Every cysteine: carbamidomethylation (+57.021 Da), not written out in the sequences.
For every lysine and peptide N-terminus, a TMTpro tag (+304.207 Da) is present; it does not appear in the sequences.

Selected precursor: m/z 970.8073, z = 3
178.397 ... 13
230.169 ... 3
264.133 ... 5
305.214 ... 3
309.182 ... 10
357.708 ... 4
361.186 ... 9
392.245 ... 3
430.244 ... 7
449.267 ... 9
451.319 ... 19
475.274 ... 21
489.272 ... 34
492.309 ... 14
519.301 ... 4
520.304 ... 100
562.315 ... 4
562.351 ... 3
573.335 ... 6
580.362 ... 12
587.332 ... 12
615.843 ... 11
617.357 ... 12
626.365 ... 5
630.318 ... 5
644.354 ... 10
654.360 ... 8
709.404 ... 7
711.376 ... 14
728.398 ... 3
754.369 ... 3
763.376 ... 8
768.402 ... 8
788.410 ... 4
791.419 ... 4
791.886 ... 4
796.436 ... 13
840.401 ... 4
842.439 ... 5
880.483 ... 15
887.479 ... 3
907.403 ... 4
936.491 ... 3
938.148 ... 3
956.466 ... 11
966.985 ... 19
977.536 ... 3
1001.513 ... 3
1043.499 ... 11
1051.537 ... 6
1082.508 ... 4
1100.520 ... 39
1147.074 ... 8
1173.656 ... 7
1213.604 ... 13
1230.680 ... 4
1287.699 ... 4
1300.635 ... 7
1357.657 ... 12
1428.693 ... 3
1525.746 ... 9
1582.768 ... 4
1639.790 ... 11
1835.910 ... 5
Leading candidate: SGAPPPS[+79.9663]PPVGGPAGSLGSCSEEK, probability 0.99
Formula: C109[13C]14H199N28[15N]4O44PS | Monoisotopic mass: 2909.4127 Da | Error: -4.3 ppm | Intensity explained: 64% | Backbone bonds with an ion: 20 of 23 | Protein match: Autophagy-related protein 2 homolog A (ATG2A, Q2TAZ0) | Position in protein: 1321-1344 | Protein's organism: Homo sapiens | Observed mass: 2909.400 Da | Residues whose order the peaks leave open: P5-S7, P9-V10
Fragment matches: [(451.32, "y1+"), (580.36, "y2+"), (709.40, "y3+"), (796.44, "y4+"), (956.47, "y5+"), (1043.50, "y6+"), (1100.52, "y7+"), (1213.60, "y8+"), (1300.64, "y9+"), (1357.66, "y10+"), (1428.69, "y11+"), (1525.75, "y12+"), (763.38, "y12++"), (1582.77, "y13+"), (791.89, "y13++"), (1639.79, "y14+"), (1835.91, "y16+"), (966.99, "y17++"), (840.40, "y23+++"), (392.25, "b1+"), (449.27, "b2+"), (520.30, "b3+"), (617.36, "b4+"), (562.35, "y2-H2O+"), (1082.51, "y7-H2O+"), (754.37, "y12-H2O++"), (1147.07, "y21-H3PO4++"), (880.48, "b7-H3PO4+"), (977.54, "b8-H3PO4+"), (1173.66, "b10-H3PO4+"), (1230.68, "b11-H3PO4+"), (1287.70, "b12-H3PO4+"), (492.31, "a3+"), (938.15, "p-H3PO4+++"), (305.21, "tag ion")]

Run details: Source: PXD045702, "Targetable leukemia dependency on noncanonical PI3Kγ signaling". The origin of the sample is Homo sapiens. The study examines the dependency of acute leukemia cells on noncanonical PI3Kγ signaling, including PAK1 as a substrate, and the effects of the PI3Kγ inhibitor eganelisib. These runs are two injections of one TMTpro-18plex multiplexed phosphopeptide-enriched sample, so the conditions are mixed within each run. Urea lysis, reduction/alkylation, LysC/trypsin digestion, TMTpro-18plex labelling, Fe-NTA phosphopeptide enrichment (mini-phos), StageTip desalting; nanoLC on Accucore C18 column, Orbitrap Fusion Lumos with FAIMSpro, high-resolution MS2. The sample: extract: phosphopeptide enrichment (Fe-NTA). The peptides result from digestion with trypsin. Mass spectrometer: Orbitrap Fusion Lumos. Fragmentation method: HCD.